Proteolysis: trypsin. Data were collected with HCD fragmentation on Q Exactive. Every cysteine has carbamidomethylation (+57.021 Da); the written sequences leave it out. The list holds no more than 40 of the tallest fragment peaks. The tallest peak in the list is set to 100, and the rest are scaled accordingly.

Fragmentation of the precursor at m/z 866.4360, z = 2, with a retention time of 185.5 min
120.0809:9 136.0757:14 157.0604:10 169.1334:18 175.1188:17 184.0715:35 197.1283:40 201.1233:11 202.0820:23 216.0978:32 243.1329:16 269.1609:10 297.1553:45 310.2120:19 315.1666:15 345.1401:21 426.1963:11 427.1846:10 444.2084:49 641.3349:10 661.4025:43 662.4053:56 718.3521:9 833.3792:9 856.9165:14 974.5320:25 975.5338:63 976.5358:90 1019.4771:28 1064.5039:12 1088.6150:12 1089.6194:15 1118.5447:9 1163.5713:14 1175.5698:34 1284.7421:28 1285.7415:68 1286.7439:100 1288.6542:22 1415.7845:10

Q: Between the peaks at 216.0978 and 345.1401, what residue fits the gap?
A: Here the gap is 129.0423, a match for glutamate (E) with its residue mass of 129.0426.

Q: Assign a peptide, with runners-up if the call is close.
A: NTEVLGVSVDSQFSHL (90%)

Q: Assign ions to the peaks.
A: 120.0809 immonium F | 216.0978 b2 | 269.1609 y2 | 345.1401 b3 | 426.1963 b4-H2O | 427.1846 b4-NH3 | 444.2084 b4 | 718.3521 y6 | 833.3792 y7 | 1019.4771 y9 | 1118.5447 y10 | 1175.5698 y11 | 1288.6542 y12

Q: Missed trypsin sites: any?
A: It has none.

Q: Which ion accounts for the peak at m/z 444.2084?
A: m/z 444.2084 is identified as b4, representing the first 4 residues (NTEV), charge 1+.